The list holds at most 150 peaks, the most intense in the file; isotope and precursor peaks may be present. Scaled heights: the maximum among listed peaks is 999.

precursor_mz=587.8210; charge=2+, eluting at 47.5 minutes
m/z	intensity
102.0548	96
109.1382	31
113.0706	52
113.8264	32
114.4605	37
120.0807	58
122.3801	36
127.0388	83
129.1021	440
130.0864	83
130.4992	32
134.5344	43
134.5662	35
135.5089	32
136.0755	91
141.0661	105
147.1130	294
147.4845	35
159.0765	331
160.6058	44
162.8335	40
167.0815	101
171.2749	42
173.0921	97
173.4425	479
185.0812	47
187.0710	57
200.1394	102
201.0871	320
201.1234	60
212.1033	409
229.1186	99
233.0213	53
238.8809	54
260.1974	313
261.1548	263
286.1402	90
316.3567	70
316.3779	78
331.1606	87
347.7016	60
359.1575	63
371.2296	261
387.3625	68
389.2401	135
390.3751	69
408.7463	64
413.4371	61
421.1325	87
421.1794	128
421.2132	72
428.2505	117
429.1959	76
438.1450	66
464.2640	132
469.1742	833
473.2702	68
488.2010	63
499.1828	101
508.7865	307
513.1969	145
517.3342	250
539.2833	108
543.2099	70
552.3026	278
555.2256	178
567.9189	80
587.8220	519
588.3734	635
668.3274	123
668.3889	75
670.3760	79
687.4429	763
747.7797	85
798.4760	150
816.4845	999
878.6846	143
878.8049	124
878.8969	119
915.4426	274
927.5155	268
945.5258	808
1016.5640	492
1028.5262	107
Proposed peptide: ASAEEVAKELK
Conf.: very strong, 99%
Formula: C50H87N13O19
Precursor mass error: +2.8 ppm
Source protein: Constitutive coactivator of PPAR-gamma-like protein 1 (FAM120A, Q9NZB2)
Protein positions: 1022-1032
Neutral mass: 1173.627 Da
Residues the ladder does not order: V6-A7
Peak assignments: {"102.0548": "E immonium", "129.1021": "y1-H2O", "130.0864": "y1-NH3", "141.0661": "b2-H2O", "147.1130": "y1", "159.0765": "b2", "173.0921": "internal AE-CO", "200.1394": "internal AK", "201.0871": "internal AE", "201.1234": "internal EV-CO", "212.1033": "b3-H2O", "229.1186": "internal EV", "260.1974": "y2", "331.1606": "a4", "359.1575": "b4", "371.2296": "y3-H2O", "389.2401": "y3", "408.7463": "y7++", "428.2505": "internal EVAK", "429.1959": "internal AEEV", "464.2640": "y8-H2O++", "473.2702": "y8++", "488.2010": "b5", "508.7865": "y9++", "517.3342": "y4", "552.3026": "y10++", "587.8220": "precursor++", "687.4429": "y6", "798.4760": "y7-H2O", "816.4845": "y7", "915.4426": "b9", "927.5155": "y8-H2O", "945.5258": "y8", "1016.5640": "y9", "1028.5262": "b10"}

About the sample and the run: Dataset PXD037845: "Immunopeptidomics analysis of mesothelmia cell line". The sample comes from Homo sapiens. Enzyme: none (no digestion step). Note that the instrument was Orbitrap Fusion.